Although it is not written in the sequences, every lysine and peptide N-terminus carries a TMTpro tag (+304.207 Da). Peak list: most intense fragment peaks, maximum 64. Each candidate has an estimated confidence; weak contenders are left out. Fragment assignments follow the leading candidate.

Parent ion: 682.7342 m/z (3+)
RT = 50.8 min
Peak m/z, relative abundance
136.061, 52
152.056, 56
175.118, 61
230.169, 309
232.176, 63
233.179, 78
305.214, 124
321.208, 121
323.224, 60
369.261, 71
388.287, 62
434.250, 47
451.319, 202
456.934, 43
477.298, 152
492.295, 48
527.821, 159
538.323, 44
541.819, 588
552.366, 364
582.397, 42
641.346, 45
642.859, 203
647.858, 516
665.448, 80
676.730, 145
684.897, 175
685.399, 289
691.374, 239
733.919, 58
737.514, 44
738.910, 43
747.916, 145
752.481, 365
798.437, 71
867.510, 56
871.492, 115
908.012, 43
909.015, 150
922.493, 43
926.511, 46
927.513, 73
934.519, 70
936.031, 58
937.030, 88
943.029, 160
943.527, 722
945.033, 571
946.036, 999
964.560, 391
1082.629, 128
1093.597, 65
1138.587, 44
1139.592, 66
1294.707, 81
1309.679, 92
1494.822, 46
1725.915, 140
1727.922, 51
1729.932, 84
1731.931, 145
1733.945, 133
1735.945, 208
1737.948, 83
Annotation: b4^2+ at 541.819; b6^2+ at 647.858; y6 at 964.560; y4 at 752.481; y2 at 552.366; b7^2+ at 691.374; y1 at 451.319; b3^2+ at 477.298; b8^2+ at 747.916; prec-H2O^3+ at 676.730; b4 at 1082.629; whole tag at 305.214; y9 at 1309.679; b6 at 1294.707; y3 at 665.448; b9^2+ at 798.437; b1^2+ at 369.261; y7 at 1093.597; y5 at 867.510; b8 at 1494.822; b1 at 737.514; b8-H2O^2+ at 738.910
Suggested sequence: KSEEPDSITK 99%
Modifications: only the fixed ones
Calculated mass: 2045.1826 Da
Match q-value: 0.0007
From protein: E3 SUMO-protein ligase RanBP2 (RANBP2, P49792)
Protein's organism: Homo sapiens
Neutral mass: 2045.181 Da
Peptide ends: one end was not made by the enzyme

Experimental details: organism=Homo sapiens. Conditions of this sample: strain: SK-MEL-28; material: melanoma cells. The protease used was trypsin. Tandem mass spectra were obtained on Orbitrap Exploris 480 by means of HCD fragmentation.